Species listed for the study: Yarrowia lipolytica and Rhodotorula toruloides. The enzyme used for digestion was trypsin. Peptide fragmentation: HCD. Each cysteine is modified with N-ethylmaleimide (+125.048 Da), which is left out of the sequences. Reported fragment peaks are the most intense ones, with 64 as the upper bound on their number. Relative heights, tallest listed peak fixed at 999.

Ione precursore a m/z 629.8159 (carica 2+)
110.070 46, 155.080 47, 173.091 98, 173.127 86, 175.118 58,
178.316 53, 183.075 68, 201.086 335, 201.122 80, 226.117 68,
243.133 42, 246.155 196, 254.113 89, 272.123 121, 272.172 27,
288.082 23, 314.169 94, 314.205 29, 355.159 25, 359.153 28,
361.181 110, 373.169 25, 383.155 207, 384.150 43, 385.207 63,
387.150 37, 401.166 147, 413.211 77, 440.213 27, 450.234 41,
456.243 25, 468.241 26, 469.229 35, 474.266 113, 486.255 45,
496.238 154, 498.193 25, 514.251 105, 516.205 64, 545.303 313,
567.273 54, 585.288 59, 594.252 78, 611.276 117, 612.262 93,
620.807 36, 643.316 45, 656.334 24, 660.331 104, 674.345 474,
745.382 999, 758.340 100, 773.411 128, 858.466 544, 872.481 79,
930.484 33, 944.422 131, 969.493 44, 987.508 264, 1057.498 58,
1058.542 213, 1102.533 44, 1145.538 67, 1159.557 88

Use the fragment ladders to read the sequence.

The precursor, m/z 629.8159 with charge state 2+, has neutral mass 1257.617 Da.

y series, C-terminal residue first, counted from water plus a proton (19.018):
y1 175.118: +156.100 = R
y2 246.155: +71.037 = A
y3 361.181: +115.026 = D
y4 474.266: +113.085 = L/I
y5 545.303: +71.037 = A
y6 674.345: +129.042 = E
y7 745.382: +71.037 = A
y8 858.466: +113.084 = L/I
y9 987.508: +129.042 = E
y10 1058.542: +71.034 = A
What is left from the last y ion to MH+: 200.08 = a gap that could be A + E

The b-ion series, read from the N-terminus, with a start of 1.007 (one proton):
b2 201.086: +200.079 = a gap that could be A + E
b3 272.123: +71.037 = A
b4 401.166: +129.043 = E
b5 514.251: +113.085 = L/I
b6 585.288: +71.037 = A

Partial sequence: [200.079]AELAEALDAR. Leu and Ile weigh the same, so both are written L.

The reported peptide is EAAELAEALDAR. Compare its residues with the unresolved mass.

200.079 Da is EA, whose residues add up to 200.080.
Whole peptide: calculated 1257.620 Da, measured 1257.617.

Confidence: 0.99
Peak labels: 745.382: y7 | 858.466: y8 | 674.345: y6 | 201.086: b2 | 545.303: y5 | 987.508: y9 | 1058.542: y10 | 383.155: b4-H2O | 246.155: y2 | 496.238: b5-H2O | 401.166: b4 | 272.123: b3 | 474.266: y4 | 361.181: y3 | 514.251: b5 | 173.091: a2 | 314.169: int AEL | 254.113: b3-H2O | 183.075: b2-H2O | 385.207: int AAEL | 585.288: b6 | 175.118: y1 | 567.273: b6-H2O | 486.255: a5 | 969.493: y9-H2O | 243.133: int EL | 620.807: precursor-H2O(2+) | 373.169: a4 | 656.334: y6-H2O
Another precursor seems to contribute: SILWDGENPAR/2 at m/z 629.31, with 201.122: b2 | 314.205: b3 | 643.316: y6 | 758.340: y7 | 944.422: y8 | 1057.498: y9